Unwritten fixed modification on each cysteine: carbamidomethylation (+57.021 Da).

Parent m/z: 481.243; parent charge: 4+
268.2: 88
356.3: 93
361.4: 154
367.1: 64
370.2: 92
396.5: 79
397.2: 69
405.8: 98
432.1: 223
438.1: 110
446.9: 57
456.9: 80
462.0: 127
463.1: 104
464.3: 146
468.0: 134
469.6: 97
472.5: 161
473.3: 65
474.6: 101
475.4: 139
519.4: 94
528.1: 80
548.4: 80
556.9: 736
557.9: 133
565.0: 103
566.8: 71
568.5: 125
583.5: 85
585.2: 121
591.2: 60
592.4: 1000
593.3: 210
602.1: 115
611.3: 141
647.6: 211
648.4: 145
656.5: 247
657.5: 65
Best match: TQHIMQAGQTLHLQCR
Match confidence: 99%
PTMs: only the fixed ones | Intensity explained: 41% | Bonds covered: 5 of 15 | Source protein: Vascular endothelial growth factor receptor 1 (FLT1, P17948) | Location: 39-54 | Protein's organism: Homo sapiens | Peptide ends: one end was not made by the enzyme | Order not shown by the fragments: T1-H3, I4-M5, G8-Q9, T10-R16
Peak labels: y10++ = 592.4 | y9++ = 556.9 | y11++ = 656.5 | y7++ = 464.3 | b5 = 611.3 | b7++ = 405.8 | b6++ = 370.2 | b3 = 367.1

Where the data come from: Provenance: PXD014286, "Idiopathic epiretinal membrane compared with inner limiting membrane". The sample was prepared from Homo sapiens. Proteolytic enzyme: trypsin. Instrument: Orbitrap Fusion, CID. Fragment m/z values are accurate only to about 0.5.